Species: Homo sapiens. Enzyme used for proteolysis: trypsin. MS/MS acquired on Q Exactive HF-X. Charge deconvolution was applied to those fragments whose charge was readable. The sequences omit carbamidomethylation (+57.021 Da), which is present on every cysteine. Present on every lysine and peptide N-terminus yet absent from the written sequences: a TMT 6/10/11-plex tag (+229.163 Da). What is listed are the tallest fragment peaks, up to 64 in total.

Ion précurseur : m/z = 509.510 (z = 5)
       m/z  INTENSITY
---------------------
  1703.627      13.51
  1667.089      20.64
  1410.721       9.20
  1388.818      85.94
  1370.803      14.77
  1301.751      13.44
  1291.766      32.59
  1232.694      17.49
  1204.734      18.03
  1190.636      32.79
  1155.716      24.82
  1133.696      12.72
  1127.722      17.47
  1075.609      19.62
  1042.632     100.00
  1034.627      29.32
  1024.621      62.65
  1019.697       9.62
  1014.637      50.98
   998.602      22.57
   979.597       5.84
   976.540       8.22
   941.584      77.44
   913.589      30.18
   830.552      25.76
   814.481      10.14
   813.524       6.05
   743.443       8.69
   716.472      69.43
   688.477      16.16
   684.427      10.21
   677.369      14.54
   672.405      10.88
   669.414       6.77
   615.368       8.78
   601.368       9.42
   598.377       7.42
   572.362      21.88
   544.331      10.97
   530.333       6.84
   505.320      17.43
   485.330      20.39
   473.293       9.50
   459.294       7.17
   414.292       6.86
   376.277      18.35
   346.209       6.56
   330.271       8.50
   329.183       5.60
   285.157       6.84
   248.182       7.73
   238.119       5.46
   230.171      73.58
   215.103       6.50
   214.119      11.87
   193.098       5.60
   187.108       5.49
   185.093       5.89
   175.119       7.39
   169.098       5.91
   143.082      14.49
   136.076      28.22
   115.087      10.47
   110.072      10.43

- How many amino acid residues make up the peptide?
  15 residues long.

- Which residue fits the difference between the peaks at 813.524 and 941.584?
  A residue mass of 128.059, that of glutamine (Q), matches the observed gap of 128.060.

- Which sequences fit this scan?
  1) EKPQTLPSAVKGDEK 0.99

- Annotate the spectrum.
  1042.632	b5+
1388.818	y9+
941.584	b4+
230.171	tag ion
716.472	b2+
1024.621	b5-H2O+
1014.637	a5+
1291.766	y8+
913.589	a4+
1034.627	y5+
1155.716	b6+
376.277	y1+
1204.734	y7+
1127.722	a6+
505.320	y2+
688.477	a2+
1370.803	y9-H2O+
677.369	y4+
1133.696	y6+
684.427	int KPQT
813.524	b3+
185.093	int PS

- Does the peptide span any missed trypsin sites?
  1 left uncut: after K11.

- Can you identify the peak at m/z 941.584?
  The peak at m/z 941.584 is assigned to b4+, which represents the first 4 residues (EKPQ), charge 1+.